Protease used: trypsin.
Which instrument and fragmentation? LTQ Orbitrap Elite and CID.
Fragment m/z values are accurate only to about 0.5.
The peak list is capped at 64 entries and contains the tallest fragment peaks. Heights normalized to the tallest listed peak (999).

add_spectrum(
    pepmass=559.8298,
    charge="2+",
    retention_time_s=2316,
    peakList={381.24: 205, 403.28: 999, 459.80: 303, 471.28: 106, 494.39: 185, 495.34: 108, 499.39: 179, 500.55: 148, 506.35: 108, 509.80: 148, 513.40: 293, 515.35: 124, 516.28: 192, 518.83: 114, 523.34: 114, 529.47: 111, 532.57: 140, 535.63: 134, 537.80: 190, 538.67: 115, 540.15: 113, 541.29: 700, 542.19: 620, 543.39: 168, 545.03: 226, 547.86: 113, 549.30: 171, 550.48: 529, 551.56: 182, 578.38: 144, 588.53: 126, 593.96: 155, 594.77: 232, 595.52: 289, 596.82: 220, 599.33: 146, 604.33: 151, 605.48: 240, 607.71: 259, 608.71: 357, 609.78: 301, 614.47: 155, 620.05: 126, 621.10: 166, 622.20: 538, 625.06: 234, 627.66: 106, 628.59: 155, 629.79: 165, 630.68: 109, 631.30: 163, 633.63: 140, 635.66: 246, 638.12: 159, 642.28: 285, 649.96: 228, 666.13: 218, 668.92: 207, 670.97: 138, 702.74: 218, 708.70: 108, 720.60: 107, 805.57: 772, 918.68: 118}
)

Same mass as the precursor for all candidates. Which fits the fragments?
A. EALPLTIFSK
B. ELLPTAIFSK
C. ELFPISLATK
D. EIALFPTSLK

Best fit: A
Matches (b and y ions) = 10 for A, 5 for B, 2 for C and 5 for D.

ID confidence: 0.99
Ions assigned: y3 381.24 | y4 494.39 | y5 595.52 | y7 805.57 | y7 2+ 403.28 | y8 918.68 | y8 2+ 459.80 | b5-H2O 506.35 | precursor-H2O 2+ 550.48